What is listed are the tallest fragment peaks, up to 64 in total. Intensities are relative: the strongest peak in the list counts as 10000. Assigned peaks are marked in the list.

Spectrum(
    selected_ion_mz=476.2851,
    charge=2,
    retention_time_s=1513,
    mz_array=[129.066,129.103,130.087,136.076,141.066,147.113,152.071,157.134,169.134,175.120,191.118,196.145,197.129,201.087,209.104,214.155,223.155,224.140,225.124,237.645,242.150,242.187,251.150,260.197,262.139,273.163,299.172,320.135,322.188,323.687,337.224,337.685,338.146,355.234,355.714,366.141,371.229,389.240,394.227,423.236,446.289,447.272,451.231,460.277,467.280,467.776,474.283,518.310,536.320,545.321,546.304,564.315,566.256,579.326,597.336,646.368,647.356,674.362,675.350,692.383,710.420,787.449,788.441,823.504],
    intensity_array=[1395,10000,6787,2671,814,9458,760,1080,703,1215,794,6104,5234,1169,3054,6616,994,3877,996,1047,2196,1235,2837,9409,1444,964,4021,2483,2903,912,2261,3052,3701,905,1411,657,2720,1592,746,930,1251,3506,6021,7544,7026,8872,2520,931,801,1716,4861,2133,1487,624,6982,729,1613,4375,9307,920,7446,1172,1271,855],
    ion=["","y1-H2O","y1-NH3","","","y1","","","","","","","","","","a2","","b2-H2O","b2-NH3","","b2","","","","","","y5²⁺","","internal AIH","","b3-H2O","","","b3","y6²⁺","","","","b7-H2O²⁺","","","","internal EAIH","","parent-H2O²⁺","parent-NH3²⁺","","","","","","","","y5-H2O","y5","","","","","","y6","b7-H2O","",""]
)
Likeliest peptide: LQLEAIHK 50%; alternatively (+57.02)-ALLEAHLK 10%

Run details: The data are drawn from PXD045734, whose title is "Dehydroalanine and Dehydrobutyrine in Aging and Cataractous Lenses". In terms of species, the sample is from Homo sapiens. Experimental condition: material: lens fiber cells; extract: urea-insoluble fraction. The protein sample was treated with trypsin for digestion. Setup: Q Exactive, HCD.